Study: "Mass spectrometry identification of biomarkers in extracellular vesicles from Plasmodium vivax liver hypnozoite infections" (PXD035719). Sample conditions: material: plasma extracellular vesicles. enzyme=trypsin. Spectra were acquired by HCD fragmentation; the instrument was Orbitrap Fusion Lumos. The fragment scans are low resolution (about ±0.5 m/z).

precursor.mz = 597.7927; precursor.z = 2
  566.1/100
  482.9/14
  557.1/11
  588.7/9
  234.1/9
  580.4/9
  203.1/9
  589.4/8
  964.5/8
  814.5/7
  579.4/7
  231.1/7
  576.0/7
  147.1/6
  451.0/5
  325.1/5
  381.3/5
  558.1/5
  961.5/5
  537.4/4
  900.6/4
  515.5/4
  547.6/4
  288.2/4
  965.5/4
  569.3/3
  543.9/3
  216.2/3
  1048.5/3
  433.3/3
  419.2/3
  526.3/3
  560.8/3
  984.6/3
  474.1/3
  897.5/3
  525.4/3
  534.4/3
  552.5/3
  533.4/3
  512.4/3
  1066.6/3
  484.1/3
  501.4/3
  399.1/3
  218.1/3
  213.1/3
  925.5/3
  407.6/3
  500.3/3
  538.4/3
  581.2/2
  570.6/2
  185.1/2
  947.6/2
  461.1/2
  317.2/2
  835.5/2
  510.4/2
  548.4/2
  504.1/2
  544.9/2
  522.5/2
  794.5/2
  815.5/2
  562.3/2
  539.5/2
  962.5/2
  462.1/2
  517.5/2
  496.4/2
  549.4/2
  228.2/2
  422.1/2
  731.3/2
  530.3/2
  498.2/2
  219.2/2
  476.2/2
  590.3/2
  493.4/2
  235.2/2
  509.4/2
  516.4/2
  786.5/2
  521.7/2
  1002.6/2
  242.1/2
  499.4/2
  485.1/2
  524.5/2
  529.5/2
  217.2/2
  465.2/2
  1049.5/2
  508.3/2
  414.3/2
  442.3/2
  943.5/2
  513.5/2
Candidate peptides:
* TEGLRQEM[+15.9949]SK (99%)
PTMs: oxidation on M8 | Elemental formula: C47H83N15O19S | Share of listed intensity explained: 24% | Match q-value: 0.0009 | Order not shown by the fragments: T1-E2, R5-Q6
Fragment assignments:
m/z 482.9: y_8++
m/z 588.7: precursor-H2O++
m/z 234.1: y_2+
m/z 203.1: a_2+
m/z 964.5: y_8+
m/z 814.5: b_7+
m/z 231.1: b_2+
m/z 147.1: y_1+
m/z 381.3: y_3+
m/z 961.5: b_8+
m/z 288.2: b_3+
m/z 965.5: y_8+ M+1
m/z 216.2: y_2-H2O+
m/z 1048.5: b_9+
m/z 213.1: b_2-H2O+
m/z 510.4: y_4+
m/z 794.5: y_6+
m/z 815.5: b_7+ M+1
m/z 962.5: b_8+ M+1
m/z 1049.5: b_9+ M+1